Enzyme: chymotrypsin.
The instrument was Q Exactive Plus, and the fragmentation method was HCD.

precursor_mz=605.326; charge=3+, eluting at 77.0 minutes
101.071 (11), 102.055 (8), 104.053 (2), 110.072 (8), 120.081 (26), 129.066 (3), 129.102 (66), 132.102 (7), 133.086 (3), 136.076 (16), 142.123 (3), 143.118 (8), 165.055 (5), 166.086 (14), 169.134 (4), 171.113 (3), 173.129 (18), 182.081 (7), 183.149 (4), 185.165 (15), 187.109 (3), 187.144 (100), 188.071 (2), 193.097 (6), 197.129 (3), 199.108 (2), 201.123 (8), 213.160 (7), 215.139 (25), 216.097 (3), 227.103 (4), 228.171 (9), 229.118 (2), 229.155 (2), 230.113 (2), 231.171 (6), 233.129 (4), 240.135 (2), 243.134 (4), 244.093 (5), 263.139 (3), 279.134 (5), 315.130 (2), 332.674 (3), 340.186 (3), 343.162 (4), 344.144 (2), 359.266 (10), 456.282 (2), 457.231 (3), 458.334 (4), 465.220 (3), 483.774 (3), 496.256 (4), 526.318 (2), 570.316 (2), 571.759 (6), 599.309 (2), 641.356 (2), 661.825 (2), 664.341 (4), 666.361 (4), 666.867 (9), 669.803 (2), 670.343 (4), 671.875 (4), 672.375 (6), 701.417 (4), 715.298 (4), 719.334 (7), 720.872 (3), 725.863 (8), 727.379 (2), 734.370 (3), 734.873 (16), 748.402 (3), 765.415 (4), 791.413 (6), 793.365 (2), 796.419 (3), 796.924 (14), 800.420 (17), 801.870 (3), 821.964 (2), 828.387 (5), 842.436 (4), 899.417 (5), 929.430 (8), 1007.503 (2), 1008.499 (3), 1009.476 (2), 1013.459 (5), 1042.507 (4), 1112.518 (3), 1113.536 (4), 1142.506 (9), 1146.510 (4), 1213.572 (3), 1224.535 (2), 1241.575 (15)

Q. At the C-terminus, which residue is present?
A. That is leucine or isoleucine (L/I).

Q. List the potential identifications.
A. TLENERGELANEVKVL
Reliability: very strong
Lower-ranked matches: none found

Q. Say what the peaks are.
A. imm. E at 102.055, y1 at 132.102, a2 at 187.144, b2-18 at 197.129, y2-18 at 213.160, b2 at 215.139, y2 at 231.171, int ANE at 315.130, int NEV at 343.162, y3 at 359.266, int EVKV at 456.282, y4 at 458.334, b8(2+) at 465.220, y6 at 701.417, y13-17(2+) at 727.379, y14-18(2+) at 791.413, y14(2+) at 800.420, b8 at 929.430, b9 at 1042.507